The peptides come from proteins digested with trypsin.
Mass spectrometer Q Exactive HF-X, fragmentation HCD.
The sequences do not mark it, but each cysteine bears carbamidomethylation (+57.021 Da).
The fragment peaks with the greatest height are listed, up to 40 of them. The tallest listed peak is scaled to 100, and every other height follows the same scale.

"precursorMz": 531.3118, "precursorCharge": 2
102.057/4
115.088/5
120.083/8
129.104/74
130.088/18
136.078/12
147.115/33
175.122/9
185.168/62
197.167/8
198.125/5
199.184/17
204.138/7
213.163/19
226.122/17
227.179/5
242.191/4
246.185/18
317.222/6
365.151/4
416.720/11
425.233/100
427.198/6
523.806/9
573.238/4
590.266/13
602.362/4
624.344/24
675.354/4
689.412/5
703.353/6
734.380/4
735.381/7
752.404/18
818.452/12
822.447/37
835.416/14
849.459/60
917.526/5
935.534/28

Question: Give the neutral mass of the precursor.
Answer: M = (m/z − 1.00728) × 2 = 1060.609 Da.

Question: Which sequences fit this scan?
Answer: IVPQSNYLK [0.99]

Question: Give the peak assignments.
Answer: {"y1-H2O": 129.104, "y1-NH3": 130.088, "immonium Y": 136.078, "y1": 147.115, "a2": 185.168, "internal PQ-CO": 198.125, "b2": 213.163, "internal PQ": 226.122, "y2-H2O": 242.191, "internal SNY": 365.151, "y7-NH3^2": 416.720, "y7^2": 425.233, "internal PQSN": 427.198, "internal PQSNY": 590.266, "y5": 624.344, "internal PQSNYL": 703.353, "y6-NH3": 735.381, "y6": 752.404, "y7": 849.459}

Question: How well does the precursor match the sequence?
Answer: Calculated m/z 531.3031 implies an error of +16.3 ppm.

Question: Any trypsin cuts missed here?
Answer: No site was missed.

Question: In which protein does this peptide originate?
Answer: SAM-dependent methyltransferase (CNY62_08120, A0A1D2LX68, Brochothrix thermosphacta), residues 190 to 198; number of other genes with the same peptide: 1.

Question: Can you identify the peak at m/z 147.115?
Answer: m/z 147.115 is y1: the last residue (K), charge 1+.